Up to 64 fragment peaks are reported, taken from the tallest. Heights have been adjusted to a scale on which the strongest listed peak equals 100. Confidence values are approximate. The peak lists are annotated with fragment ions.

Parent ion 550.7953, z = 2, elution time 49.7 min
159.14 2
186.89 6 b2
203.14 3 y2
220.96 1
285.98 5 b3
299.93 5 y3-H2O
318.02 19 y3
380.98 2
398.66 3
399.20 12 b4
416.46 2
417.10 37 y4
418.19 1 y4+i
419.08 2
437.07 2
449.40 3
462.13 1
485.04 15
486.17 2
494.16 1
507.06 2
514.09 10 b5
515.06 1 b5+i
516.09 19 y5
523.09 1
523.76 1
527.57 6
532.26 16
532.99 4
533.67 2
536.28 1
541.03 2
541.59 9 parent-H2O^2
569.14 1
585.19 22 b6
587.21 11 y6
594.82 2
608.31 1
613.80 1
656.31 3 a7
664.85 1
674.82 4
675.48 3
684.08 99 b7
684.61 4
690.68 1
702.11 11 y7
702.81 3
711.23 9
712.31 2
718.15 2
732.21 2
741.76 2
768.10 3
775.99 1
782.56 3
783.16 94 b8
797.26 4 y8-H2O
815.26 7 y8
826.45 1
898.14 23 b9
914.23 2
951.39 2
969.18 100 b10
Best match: DAVLDAVVDAI - high, 99%
Modified residues: none; Mass error: -0.1 ppm; Intensity explained: 81%; Taxon: Halobacterium salinarum; Specificity: one end was not made by the enzyme

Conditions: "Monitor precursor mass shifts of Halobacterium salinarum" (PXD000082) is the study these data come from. Organisms in this study: Halobacterium salinarum and Homo sapiens. Experimental condition: strain: NRC-1; material: gas vesicle-depleted cell lysate; medium: complex Halobacterium medium with trace metals (CM+). The protein sample was treated with trypsin for digestion. The mass spectrometer used was LTQ Orbitrap, with CID as the fragmentation method. Fragment tolerance: 0.5 m/z.